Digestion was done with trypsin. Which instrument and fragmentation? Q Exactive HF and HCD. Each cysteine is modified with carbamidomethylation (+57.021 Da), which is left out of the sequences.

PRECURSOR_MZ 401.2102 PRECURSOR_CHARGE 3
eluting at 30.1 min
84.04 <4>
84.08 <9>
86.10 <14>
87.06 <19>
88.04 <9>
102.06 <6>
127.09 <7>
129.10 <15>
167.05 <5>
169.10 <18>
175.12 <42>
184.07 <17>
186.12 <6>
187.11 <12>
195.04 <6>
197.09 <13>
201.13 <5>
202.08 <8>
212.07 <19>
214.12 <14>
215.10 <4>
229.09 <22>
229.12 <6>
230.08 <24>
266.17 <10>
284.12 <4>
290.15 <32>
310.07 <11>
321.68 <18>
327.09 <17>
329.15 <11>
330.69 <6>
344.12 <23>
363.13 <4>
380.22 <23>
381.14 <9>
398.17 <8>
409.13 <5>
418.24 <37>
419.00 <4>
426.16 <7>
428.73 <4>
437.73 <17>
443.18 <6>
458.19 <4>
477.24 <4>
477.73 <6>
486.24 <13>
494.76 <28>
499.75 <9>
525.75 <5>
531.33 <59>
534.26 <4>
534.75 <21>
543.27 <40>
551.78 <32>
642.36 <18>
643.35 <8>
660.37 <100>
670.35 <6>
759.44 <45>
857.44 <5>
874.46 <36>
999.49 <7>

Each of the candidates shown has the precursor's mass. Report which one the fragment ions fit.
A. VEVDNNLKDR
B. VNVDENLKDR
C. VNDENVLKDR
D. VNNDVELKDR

Option D.

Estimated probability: 99%
Peaks accounted for: 660.37 = y5 | 531.33 = y4 | 759.44 = y6 | 175.12 = y1 | 543.27 = y9-NH3^2 | 418.24 = y3 | 874.46 = y7 | 551.78 = y9^2 | 290.15 = y2 | 494.76 = y8^2 | 230.08 = internal ND | 380.22 = y6^2 | 344.12 = internal NND | 229.09 = internal NN | 87.06 = Imm-N | 642.36 = y5-H2O | 321.68 = y5-H2O^2 | 437.73 = y7^2 | 86.10 = Imm-L/I | 214.12 = b2 | 197.09 = b2-NH3 | 486.24 = y8-NH3^2 | 187.11 = internal DV-CO | 329.15 = internal NDV | 266.17 = y4^2 | 84.08 = Imm-K-NH3 | 88.04 = Imm-D | 202.08 = internal ND-CO | 426.16 = b4-NH3 | 330.69 = y5^2 | 229.12 = internal VE | 102.06 = Imm-E | 186.12 = a2 | 443.18 = b4 | 857.44 = y7-NH3 | 84.04 = Imm-E-H2O | 215.10 = internal DV | 428.73 = y7-H2O^2 | 458.19 = internal NDVE